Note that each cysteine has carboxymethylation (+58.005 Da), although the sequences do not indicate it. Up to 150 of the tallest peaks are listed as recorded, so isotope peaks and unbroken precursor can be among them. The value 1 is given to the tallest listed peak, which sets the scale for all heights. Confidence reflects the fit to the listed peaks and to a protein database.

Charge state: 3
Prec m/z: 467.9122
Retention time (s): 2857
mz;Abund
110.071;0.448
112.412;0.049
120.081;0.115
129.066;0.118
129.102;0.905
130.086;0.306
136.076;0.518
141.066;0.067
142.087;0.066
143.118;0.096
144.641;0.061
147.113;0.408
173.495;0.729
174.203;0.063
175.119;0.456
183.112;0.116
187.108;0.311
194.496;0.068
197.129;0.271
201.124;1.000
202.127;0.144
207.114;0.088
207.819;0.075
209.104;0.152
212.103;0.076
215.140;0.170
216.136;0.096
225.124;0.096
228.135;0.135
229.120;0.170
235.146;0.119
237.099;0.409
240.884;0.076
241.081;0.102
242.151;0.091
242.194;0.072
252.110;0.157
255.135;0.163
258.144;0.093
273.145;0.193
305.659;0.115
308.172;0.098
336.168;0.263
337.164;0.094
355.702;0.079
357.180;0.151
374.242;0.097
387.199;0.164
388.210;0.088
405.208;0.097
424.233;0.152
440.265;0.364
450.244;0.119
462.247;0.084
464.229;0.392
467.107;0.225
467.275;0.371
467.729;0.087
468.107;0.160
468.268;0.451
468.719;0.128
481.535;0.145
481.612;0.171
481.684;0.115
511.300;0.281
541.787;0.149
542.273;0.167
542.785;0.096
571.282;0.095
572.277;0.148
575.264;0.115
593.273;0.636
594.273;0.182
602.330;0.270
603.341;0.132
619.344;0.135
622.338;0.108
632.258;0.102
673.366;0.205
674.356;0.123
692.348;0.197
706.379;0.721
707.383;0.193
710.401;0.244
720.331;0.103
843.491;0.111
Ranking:
#1 (+27.99)-AHVQEVAQHNLK [strong, 85%]
Modifications: formylation on the N-terminus | Molecular formula: C60H96N20O19 | Calculated monoisotopic mass: 1400.7161 Da | Precursor mass error: -0.9 ppm | Share of listed intensity explained: 32% | Cleavages seen: 8 of 11 | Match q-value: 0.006 | From protein: Kinectin (KTN1, Q86UP2) | Location: 909-920 | Organism: Homo sapiens
Peaks accounted for: 129.102 y1-H2O, 593.273 b5, 110.071 imm(H), 237.099 b2, 147.113 y1, 464.229 b4, 130.086 y1-NH3, 511.300 y4, 336.168 b3, 710.401 y6, 692.348 b6, 594.273 b5 M+1, 209.104 a2, 357.180 int(VQE), 575.264 b5-H2O, 622.338 y5-NH3, 308.172 a3, 374.242 y3, 337.164 int(AQH), 462.247 p-NH3^3+, 355.702 y6^2+

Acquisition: Sample source (organism): Homo sapiens. Doxycycline-induced BirA-Rho GTPase, 50 uM biotin 16 h, RIPA lysis, streptavidin pulldown, gel stacking band, trypsin digestion, nanoLC 3 h gradient, Orbitrap Fusion HCD, Mascot search. Recorded for this sample: material: immortalized podocytes, streptavidin pulldown; treatment: BioID bait Cdc42; genotype: wild type. Protein cleavage by trypsin. Instrument = Orbitrap Fusion.